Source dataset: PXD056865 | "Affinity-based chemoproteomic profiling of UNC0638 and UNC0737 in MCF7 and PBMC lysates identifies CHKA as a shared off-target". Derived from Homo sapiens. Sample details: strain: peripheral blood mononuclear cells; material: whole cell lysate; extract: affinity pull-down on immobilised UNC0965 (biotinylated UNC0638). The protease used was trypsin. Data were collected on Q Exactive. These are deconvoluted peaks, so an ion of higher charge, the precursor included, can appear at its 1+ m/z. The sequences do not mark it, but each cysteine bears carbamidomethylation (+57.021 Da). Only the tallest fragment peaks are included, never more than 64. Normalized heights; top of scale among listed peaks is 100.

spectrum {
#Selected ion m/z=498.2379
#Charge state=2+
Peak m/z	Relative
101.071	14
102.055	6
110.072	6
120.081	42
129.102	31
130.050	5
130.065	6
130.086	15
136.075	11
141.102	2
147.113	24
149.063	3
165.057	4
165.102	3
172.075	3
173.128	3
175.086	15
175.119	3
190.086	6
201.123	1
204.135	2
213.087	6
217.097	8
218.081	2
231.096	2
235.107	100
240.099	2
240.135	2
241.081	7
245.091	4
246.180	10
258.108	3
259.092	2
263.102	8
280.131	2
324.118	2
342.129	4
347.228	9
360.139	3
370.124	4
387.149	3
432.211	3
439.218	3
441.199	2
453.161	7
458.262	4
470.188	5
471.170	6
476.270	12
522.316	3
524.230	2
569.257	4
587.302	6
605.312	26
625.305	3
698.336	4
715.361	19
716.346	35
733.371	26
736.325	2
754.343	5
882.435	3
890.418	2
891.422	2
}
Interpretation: DFQEETVK
Posterior probability: 99%
Calculated monoisotopic mass: 994.4607 Da
Mass error: +0.5 ppm
Matched intensity: 75%
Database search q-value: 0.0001
Precursor neutral mass: 994.461 Da
Order not shown by the fragments: D1-F2
Matched peaks: imm(Q) at 101.071, imm(E) at 102.055, imm(F) at 120.081, y(1)-H2O at 129.102, y(1)-NH3 at 130.086, y(1) at 147.113, TV-CO internal at 173.128, TV internal at 201.123, ET-H2O internal at 213.087, ET internal at 231.096, a(2) at 235.107, QE-H2O internal at 240.099, EE-H2O internal at 241.081, b(2)-H2O at 245.091, y(2) at 246.180, QE internal at 258.108, EE internal at 259.092, b(2) at 263.102, EET-H2O internal at 342.129, y(3) at 347.228, EET internal at 360.139, QEE internal at 387.149, y(7)-NH3++ at 432.211, y(4)-H2O at 458.262, y(4) at 476.270, y(5)-H2O at 587.302, y(5) at 605.312, y(6)-H2O at 715.361, y(6)-NH3 at 716.346, y(6) at 733.371